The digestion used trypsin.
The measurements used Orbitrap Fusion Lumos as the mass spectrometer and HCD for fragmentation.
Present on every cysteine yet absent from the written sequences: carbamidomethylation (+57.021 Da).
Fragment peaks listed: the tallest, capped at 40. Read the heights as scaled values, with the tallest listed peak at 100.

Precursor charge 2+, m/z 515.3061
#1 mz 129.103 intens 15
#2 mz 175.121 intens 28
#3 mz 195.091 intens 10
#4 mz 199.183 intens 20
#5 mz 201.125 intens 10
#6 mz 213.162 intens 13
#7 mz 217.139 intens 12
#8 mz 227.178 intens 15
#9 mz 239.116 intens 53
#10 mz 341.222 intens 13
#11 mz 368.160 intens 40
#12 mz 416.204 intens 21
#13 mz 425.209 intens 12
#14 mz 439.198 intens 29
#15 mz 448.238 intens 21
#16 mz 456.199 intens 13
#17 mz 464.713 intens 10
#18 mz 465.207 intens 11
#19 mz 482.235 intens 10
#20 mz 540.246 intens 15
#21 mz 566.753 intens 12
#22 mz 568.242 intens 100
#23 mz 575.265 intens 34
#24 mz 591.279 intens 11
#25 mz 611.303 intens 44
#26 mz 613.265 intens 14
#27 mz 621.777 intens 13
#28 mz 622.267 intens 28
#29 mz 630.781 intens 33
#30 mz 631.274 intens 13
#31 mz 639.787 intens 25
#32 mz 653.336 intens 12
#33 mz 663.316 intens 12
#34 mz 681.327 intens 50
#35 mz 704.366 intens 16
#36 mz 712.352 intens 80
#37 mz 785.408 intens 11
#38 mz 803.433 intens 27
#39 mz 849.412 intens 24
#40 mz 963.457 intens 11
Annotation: 591.279 is y5+ | 704.366 is y6+ | 803.433 is y7+ | 227.178 is b2+ | 129.103 is y1-H2O+ | 785.408 is y7-H2O+ | 199.183 is a2+
Peptide: ILVIENSNK
Confidence in the match: highly likely, 90%
Competing matches: none in contention
Mass error: +10.7 ppm | Share of listed intensity explained: 12% | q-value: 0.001 | Neutral mass: 1028.598 Da | Stretches of unproven order: E5-K9